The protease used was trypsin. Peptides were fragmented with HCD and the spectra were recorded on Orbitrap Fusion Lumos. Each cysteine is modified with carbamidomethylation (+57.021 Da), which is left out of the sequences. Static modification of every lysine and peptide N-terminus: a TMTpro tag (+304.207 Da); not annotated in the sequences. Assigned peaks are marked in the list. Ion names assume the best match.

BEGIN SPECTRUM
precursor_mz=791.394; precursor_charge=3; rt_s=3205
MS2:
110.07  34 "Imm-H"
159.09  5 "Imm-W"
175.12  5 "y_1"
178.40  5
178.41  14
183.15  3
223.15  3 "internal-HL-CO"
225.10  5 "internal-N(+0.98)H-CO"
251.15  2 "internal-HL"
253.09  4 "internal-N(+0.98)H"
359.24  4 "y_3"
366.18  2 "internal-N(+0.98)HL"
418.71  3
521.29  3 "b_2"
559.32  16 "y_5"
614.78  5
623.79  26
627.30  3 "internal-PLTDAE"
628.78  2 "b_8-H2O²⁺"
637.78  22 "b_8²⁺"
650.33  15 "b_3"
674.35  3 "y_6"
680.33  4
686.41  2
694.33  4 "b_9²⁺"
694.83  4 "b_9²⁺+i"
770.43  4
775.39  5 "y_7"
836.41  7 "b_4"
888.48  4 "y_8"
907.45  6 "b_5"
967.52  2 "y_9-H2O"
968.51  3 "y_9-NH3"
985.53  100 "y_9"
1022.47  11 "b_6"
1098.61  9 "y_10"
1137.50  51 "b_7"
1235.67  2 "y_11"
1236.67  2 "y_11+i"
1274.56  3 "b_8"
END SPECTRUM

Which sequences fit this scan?
SEEWADN(+0.98)HLPLTDAELAR
Match probability: 99%

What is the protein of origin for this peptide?
Perilipin-3 (PLIN3, O60664), residues 196 to 213.